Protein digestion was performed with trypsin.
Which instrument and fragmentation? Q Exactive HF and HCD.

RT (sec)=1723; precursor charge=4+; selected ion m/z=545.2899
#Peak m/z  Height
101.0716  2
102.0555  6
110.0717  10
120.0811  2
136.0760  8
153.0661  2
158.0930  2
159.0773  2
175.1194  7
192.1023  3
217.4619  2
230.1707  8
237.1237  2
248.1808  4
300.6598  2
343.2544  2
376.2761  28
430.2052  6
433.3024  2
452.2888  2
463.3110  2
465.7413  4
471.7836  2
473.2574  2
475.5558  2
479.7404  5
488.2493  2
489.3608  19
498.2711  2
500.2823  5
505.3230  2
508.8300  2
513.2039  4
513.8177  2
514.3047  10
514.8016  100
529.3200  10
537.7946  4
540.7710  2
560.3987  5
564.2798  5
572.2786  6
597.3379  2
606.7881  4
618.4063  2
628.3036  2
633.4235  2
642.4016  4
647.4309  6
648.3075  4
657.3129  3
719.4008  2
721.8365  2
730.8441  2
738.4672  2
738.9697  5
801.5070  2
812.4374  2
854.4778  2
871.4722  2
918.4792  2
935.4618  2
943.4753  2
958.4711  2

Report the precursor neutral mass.
Applying (m/z − 1.00728) × 4 yields 2177.130 Da.

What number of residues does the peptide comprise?
Length: 16 residues.

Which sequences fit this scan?
[TMT6plex]-MHVM[Oxidation]DVQGSTEASAIK[TMT6plex]
Confidence in the match: 98%

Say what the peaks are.
101.0716	Q immonium
102.0555	E immonium
110.0717	H immonium
230.1707	cleaved tag
376.2761	y1
430.2052	b5^2
479.7404	b6^2
489.3608	y2
498.2711	b2
560.3987	y3
572.2786	b8^2
597.3379	b3
606.7881	b9-H2O^2
647.4309	y4
657.3129	b10-H2O^2
721.8365	b11-H2O^2
730.8441	b11^2
958.4711	b6

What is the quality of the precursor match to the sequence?
Against the calculated m/z of 545.2879, the error is +3.6 ppm.

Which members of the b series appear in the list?
b2, b3, b5, b6, b8 and b11.

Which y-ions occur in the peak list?
y1, y2, y3 and y4.